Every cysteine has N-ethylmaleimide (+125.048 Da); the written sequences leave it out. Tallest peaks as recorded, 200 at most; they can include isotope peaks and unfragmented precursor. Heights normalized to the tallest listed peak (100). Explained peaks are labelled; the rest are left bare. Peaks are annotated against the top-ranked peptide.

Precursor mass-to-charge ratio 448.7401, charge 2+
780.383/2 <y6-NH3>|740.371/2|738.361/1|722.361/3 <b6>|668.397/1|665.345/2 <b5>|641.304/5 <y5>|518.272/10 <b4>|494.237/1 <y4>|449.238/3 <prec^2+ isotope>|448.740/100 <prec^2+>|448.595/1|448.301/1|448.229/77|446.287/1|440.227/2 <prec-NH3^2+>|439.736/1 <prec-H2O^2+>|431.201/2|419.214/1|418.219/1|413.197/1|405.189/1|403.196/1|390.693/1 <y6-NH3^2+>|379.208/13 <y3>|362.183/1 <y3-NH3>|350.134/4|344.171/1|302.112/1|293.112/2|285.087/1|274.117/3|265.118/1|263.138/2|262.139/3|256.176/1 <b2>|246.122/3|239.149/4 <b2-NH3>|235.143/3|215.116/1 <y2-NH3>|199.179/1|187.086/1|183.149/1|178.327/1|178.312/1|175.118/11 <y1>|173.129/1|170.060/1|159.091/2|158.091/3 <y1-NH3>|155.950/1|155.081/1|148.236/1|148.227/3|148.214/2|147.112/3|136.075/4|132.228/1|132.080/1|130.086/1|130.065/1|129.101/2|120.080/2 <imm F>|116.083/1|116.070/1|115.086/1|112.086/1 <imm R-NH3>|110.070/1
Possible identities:
- VRFDFGR (98%)
Molecular formula: C41H61N13O10
Explained intensity: 54%
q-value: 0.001
From protein: AMP deaminase (FGENESH: predicted gene_16.110, A0A0K3CQE8)
Residues whose order the peaks leave open: V1-R2

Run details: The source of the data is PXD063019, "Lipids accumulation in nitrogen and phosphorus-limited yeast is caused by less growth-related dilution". The study's record names Yarrowia lipolytica and Rhodotorula toruloides. Recorded for this sample: strain: IFO0880; material: cells; method: label-free data-dependent acquisition, Orbitrap Fusion Lumos. The digesting enzyme was trypsin. The fragments were produced by HCD.